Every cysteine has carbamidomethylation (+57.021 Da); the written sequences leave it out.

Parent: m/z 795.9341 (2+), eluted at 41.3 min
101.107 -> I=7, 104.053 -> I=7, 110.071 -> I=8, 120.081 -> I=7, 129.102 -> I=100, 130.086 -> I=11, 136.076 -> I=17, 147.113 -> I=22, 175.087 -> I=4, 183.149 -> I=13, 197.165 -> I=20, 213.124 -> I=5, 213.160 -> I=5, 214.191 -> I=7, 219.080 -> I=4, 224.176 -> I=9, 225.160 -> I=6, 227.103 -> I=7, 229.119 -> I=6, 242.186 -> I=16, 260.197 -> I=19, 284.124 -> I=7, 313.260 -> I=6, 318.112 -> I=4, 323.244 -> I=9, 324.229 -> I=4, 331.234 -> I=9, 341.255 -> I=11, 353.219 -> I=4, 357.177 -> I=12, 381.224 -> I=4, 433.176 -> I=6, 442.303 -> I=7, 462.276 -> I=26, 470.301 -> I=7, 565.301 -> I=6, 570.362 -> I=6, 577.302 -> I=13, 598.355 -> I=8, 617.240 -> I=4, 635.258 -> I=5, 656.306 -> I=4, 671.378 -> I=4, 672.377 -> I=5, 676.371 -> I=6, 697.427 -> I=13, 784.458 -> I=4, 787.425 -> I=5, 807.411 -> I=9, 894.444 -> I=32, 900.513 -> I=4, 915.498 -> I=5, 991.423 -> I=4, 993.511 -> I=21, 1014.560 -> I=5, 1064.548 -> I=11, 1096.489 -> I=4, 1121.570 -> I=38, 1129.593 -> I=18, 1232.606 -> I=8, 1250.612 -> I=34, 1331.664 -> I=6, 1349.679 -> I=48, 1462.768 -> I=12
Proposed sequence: KIVEGAVSMVDMALK
Estimated confidence: 99%
Elemental formula: C69H123N17O21S2 | Monoisotopic mass: 1589.8521 Da | Error: +1.0 ppm
Matched peaks: 101.107 (a(1)), 104.053 (imm M), 129.102 (y(1)-H2O), 130.086 (y(1)-NH3), 147.113 (y(1)), 213.160 (internal IV), 214.191 (a(2)), 219.080 (internal SM), 224.176 (b(2)-H2O), 225.160 (b(2)-NH3), 229.119 (internal VE), 242.186 (b(2)), 260.197 (y(2)), 313.260 (a(3)), 318.112 (internal DMA), 323.244 (b(3)-H2O), 324.229 (b(3)-NH3), 331.234 (y(3)), 341.255 (b(3)), 357.177 (internal VEGA), 433.176 (internal SMVD), 442.303 (a(4)), 462.276 (y(4)), 470.301 (b(4)), 565.301 (b(11)^2), 570.362 (a(6)), 577.302 (y(5)), 598.355 (b(6)), 676.371 (y(6)), 697.427 (b(7)), 784.458 (b(8)), 787.425 (precursor-NH3^2), 807.411 (y(7)), 894.444 (y(8)), 915.498 (b(9)), 993.511 (y(9)), 1014.560 (b(10)), 1064.548 (y(10)), 1121.570 (y(11)), 1129.593 (b(11)), 1232.606 (y(12)-H2O), 1250.612 (y(12)), 1331.664 (b(13)), 1349.679 (y(13)), 1462.768 (y(14))

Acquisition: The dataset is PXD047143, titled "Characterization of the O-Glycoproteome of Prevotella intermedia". Organism: Prevotella intermedia ATCC 25611 = DSM 20706. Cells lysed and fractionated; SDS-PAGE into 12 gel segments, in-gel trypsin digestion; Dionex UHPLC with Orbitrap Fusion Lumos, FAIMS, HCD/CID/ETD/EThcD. Experimental condition: strain: ATCC 25611. The digest was prepared with trypsin. What were the spectra measured on? Orbitrap Fusion Lumos.